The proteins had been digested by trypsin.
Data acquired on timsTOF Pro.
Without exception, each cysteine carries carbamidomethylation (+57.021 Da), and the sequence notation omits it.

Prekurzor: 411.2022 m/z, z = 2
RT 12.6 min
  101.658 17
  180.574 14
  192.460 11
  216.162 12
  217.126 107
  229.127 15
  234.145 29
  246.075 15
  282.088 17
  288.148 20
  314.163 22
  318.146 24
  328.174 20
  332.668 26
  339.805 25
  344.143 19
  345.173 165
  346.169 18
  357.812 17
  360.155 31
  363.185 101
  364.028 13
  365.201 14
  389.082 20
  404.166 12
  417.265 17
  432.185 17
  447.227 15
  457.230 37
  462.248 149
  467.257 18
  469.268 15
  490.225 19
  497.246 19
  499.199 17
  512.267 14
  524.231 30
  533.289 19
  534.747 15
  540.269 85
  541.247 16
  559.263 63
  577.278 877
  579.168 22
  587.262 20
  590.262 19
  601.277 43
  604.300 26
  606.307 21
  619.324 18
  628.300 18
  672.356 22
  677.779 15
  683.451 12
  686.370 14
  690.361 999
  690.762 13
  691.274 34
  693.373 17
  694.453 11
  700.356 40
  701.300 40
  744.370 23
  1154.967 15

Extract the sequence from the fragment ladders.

Taking the precursor at m/z 411.2022 with its charge of 2+, we get a neutral mass of 820.390 Da.

y series, C-terminal end first, starting from the mass of water plus a proton (19.018):
y2 234.145: +215.127 = a gap that fits K + S (order open)
y3 363.185: +129.040 = E
y4 462.248: +99.063 = V
y5 577.278: +115.030 = D
y6 690.361: +113.083 = L/I
MH+ minus the last y ion: 131.04 = M

So far the sequence reads MLDVE{215.127}, with masses in place of the unread parts. Any L could be I.

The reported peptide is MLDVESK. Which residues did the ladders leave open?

215.127 = SK (calculated 215.127)
Its calculated mass is 820.400 Da, and the precursor gives 820.390.

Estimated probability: 0.98
Peak labels:
- y2, 234.145
- int(DVE), 344.143
- y3-H2O, 345.173
- b3, 360.155
- y3, 363.185
- y4, 462.248
- y5-H2O, 559.263
- y5, 577.278
- y6-H2O, 672.356
- y6, 690.361